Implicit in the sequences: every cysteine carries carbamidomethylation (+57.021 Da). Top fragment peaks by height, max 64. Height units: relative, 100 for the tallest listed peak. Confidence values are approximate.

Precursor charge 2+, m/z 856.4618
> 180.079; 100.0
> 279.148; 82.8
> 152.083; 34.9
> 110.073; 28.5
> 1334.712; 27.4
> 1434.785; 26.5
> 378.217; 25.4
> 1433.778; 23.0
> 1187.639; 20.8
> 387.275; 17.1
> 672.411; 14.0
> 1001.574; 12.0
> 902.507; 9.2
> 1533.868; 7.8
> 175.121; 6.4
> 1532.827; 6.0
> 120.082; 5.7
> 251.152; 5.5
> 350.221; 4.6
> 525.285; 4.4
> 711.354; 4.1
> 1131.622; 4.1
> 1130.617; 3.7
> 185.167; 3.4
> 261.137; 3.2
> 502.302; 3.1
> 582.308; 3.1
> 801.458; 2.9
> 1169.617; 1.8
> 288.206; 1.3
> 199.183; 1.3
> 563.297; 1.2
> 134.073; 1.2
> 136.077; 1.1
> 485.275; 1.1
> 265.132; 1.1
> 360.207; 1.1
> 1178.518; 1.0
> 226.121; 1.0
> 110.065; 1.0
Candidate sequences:
* [Acetyl]-HVVFGEVTEGLDVLR - near certain, 99%
Chemical formula: C77H122N20O24
Error: +8.7 ppm
Matched intensity: 94%
Bond coverage: 13 of 14
Protein match: Peptidyl-prolyl cis-trans isomerase E (PPIE, Q9UNP9)
Taxon: Homo sapiens
Fragment annotation:
180.079 → b1+
279.148 → b2+
152.083 → a1+
110.073 → imm. H
1334.712 → y12+
1434.785 → y13+ isotope
378.217 → b3+
1433.778 → y13+
1187.639 → y11+
387.275 → y3+
672.411 → y6+
1001.574 → y9+
902.507 → y8+
175.121 → y1+
120.082 → imm. F
251.152 → a2+
350.221 → a3+
525.285 → b4+
711.354 → b6+
1131.622 → y10+ isotope
1130.617 → y10+
261.137 → b2-H2O+
502.302 → y4+
582.308 → b5+
801.458 → y7+
288.206 → y2+
485.275 → y4-NH3+
360.207 → b3-H2O+

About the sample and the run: Source species: Homo sapiens. Digestion was done with trypsin. Fragmentation was carried out by HCD.